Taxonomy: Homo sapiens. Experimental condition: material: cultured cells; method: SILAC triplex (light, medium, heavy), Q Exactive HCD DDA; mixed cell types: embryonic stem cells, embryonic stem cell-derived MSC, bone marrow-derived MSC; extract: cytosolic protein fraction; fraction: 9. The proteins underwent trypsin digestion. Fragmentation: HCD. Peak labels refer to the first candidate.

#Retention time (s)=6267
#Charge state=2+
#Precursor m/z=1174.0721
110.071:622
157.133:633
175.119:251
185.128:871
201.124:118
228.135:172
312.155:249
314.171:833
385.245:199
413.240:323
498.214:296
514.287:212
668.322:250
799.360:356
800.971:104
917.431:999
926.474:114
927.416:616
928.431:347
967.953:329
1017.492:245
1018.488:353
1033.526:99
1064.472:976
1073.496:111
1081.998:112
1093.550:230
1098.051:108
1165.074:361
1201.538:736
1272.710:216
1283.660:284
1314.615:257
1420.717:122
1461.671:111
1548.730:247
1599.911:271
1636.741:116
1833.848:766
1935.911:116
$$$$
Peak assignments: 175.119 y1, 498.214 y3, 668.322 y5, 799.360 y6, 927.416 y7, 1064.472 y8, 1201.538 y9, 1314.615 y10, 1461.671 y11, 1548.730 y12, 1833.848 y15, 917.431 y15++, 967.953 y16++, 1017.492 y17++, 1081.998 y18++, 185.128 b2, 314.171 b3, 413.240 b4, 514.287 b5, 1033.526 b10, 1283.660 b12, 1420.717 b13, 1073.496 y18-NH3++, 157.133 a2, 385.245 a4, 1165.074 parent-H2O++, 201.124 int(VT), 110.071 H immonium
Top candidate: ALEVTPTSSFLHHQMGLC(cam)YR (99%)
Theoretical neutral mass: 2346.1249 Da
Share of listed intensity explained: 83%
Backbone bonds with an ion: 14 of 19
Protein: Interferon-induced protein with tetratricopeptide repeats 5 (IFIT5, Q13325)
Taxon: Homo sapiens
Observed mass: 2346.130 Da
Order not shown by the fragments: A1-L2, P6-S8, G16-L17, C18-Y19